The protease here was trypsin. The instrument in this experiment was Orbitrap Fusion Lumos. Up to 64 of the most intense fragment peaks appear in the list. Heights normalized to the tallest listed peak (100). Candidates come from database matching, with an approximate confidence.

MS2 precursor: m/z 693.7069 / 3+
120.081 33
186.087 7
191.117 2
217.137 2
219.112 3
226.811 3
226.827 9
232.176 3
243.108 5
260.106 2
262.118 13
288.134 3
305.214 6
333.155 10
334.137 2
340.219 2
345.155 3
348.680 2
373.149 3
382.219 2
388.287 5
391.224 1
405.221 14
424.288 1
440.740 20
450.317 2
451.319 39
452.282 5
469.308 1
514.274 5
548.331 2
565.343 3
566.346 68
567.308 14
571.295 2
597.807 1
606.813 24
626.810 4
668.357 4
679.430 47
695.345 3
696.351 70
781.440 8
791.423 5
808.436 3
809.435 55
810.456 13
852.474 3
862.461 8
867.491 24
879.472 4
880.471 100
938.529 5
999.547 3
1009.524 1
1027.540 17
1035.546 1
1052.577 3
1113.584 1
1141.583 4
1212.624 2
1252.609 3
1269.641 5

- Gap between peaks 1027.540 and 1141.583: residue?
  A gap of 114.043 fits asparagine (N), residue mass 114.043.

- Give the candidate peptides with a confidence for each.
  [TMTpro]-FDEIAFNAGMLDK[TMTpro], 0.99

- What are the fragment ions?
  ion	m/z
imm. F	120.081
internal NA	186.087
internal AF-CO	191.117
internal AF	219.112
internal NAG	243.108
internal AGM	260.106
internal FN	262.118
intact tag	305.214
internal AFN	333.155
y3^2	340.219
a1	424.288
y1	451.319
b1	452.282
y2-H2O	548.331
y2	566.346
b2	567.308
a3	668.357
y3	679.430
b3	696.351
a4	781.440
b4-H2O	791.423
b4	809.435
a5	852.474
b5-H2O	862.461
y5	867.491
b5	880.471
y6	938.529
a6	999.547
b6-H2O	1009.524
b6	1027.540
y7-NH3	1035.546
y7	1052.577
a7	1113.584
b7	1141.583
b8	1212.624
b9-NH3	1252.609
b9	1269.641

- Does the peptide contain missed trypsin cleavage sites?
  There are none.

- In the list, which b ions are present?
  b1, b2, b3, b4, b5, b6, b7, b8 and b9.

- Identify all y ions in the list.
  y1, y2, y3, y5, y6 and y7.

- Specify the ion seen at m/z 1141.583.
  You are looking at b7 at m/z 1141.583, which corresponds to the first 7 residues (FDEIAFN), charge 1+.